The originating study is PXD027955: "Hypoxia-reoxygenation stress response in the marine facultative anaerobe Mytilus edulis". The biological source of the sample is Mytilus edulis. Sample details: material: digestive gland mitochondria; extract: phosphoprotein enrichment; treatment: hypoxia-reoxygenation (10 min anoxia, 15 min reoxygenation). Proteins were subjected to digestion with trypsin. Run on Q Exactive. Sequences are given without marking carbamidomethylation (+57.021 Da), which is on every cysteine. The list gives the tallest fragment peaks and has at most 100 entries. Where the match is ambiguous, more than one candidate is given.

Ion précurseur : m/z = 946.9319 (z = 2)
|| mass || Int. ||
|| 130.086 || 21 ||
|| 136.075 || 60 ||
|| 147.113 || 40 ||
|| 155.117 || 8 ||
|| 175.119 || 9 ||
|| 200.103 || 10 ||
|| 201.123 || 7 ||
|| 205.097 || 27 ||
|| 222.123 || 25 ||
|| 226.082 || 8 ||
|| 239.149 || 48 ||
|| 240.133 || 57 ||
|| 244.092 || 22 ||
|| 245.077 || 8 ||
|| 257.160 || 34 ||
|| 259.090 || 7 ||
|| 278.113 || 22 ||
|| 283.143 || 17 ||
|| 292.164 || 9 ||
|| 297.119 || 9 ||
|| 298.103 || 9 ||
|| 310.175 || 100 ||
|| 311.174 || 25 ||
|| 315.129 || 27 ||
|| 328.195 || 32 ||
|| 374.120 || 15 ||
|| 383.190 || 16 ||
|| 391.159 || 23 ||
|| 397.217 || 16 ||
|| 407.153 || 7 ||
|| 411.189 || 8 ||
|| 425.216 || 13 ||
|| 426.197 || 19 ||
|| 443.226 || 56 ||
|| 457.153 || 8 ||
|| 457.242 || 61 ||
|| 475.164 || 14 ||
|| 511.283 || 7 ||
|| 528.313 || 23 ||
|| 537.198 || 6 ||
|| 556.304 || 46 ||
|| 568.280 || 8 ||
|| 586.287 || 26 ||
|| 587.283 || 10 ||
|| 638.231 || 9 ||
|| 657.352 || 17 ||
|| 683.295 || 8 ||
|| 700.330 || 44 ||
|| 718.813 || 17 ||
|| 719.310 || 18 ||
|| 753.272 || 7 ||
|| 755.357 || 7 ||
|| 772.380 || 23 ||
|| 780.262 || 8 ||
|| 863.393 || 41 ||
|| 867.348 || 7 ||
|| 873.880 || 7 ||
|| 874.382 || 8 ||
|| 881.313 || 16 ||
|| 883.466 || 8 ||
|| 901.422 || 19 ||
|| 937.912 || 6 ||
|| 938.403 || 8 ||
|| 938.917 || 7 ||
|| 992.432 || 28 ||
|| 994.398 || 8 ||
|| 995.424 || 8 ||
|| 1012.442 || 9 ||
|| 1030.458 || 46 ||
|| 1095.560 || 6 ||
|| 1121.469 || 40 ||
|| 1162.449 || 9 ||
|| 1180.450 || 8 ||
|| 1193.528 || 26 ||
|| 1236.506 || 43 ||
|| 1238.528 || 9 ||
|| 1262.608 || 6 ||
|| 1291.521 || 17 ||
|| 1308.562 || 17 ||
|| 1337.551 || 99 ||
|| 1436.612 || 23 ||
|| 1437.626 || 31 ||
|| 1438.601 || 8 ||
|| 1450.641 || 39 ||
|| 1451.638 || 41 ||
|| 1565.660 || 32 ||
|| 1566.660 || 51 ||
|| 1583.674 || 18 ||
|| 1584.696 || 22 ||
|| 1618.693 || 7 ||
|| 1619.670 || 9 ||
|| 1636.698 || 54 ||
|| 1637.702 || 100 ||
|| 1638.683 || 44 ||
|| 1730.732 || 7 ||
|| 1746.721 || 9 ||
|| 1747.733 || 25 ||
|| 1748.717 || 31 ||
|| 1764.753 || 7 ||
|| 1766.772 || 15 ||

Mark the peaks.
y1 +K at 147.113, y2 +Y at 310.175, y3 +F at 457.242, y4 +E at 586.287, y5 +N at 700.330, y6 +Y at 863.393, y7 +E at 992.432, y8 +E at 1121.469, y9 +D at 1236.506, y10 +T at 1337.551, y11 +I at 1450.641, y12 +D at 1565.660, y13 +A at 1636.698, y14 +Q at 1764.753, b2 +KQ at 257.160, b3 +A at 328.195, b4 +D at 443.226, b5 +I at 556.304, b6 +T at 657.352, b7 +D at 772.380, b8 +E at 901.422, b9 +E at 1030.458, b10 +Y at 1193.528, b12 +NE at 1436.612, b12++ at 718.813, b13 +F at 1583.674, b14 +Y at 1746.721, b14++ at 873.880, y1-NH3 at 130.086, y2-H2O at 292.164, y4-H2O at 568.280, y5-NH3 at 683.295, y13-H2O at 1618.693, y13-NH3 at 1619.670, y14-NH3 at 1747.733, y14-NH3++ at 874.382, b2-H2O at 239.149, b2-NH3 at 240.133, b3-NH3 at 311.174, b4-H2O at 425.216, b4-NH3 at 426.197, b7-NH3 at 755.357, b9-H2O at 1012.442, b13-NH3 at 1566.660, a5 at 528.313, precursor-H2O++ at 937.912, precursor-NH3++ at 938.403, internal QA at 200.103, internal NE-H2O at 226.082, internal NE at 244.092, internal DE at 245.077, internal EE at 259.090, internal YN at 278.113, internal QAD at 315.129, internal DEE at 374.120, internal NEF at 391.159, internal EYN at 407.153, internal TDEE at 475.164, immonium Y at 136.075, b12++ isotope at 719.310, b12 isotope at 1437.626, y11 isotope at 1451.638, y13 isotope at 1637.702

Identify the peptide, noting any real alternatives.
KQADITDEEYNEFYK (firm, 99%)

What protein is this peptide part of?
HSP90B (MEDL_30224, A0A8S3SEB5), residues 11 to 25.